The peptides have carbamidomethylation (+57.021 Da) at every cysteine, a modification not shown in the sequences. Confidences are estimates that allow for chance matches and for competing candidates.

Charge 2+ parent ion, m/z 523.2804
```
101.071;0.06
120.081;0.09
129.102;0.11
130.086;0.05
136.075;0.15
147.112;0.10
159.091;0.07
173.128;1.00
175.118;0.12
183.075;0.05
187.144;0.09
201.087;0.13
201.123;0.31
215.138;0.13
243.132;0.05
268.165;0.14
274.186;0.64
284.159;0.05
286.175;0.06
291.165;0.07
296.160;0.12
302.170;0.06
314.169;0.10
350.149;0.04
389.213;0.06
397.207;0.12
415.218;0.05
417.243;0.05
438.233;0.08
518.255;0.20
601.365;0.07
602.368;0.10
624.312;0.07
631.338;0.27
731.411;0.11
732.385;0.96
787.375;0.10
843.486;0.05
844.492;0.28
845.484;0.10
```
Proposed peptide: (ac)-ASITIEDVR
Chance of being right: 99%
Mods: acetylation on the N-terminus
Monoisotopic mass: 1044.5451 Da
Intensity explained: 71%
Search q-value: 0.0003
Neutral mass: 1044.546 Da
Order not fixed by the main ion series: A1-S2
Ion assignments: 173.13 is int. SI-CO; 175.12 is y1; 183.08 is b2-H2O; 187.14 is int. IT-CO; 201.09 is b2; 201.12 is int. SI; 215.14 is int. IT; 243.13 is int. IE; 274.19 is y2; 284.16 is int. SIT-H2O; 286.18 is a3; 296.16 is b3-H2O; 302.17 is int. SIT; 314.17 is b3; 389.21 is y3; 397.21 is b4-H2O; 415.22 is b4; 518.26 is y4; 631.34 is y5; 732.39 is y6

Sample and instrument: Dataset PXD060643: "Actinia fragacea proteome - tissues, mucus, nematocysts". Taxonomy: Actinia fragacea. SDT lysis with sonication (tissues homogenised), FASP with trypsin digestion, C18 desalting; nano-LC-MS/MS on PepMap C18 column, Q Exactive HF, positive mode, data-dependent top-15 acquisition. The sample: material: nematocysts; extract: SDT buffer protein extract, trypsin digest. Proteins were proteolysed with trypsin. Mass spectrometer used: Q Exactive HF.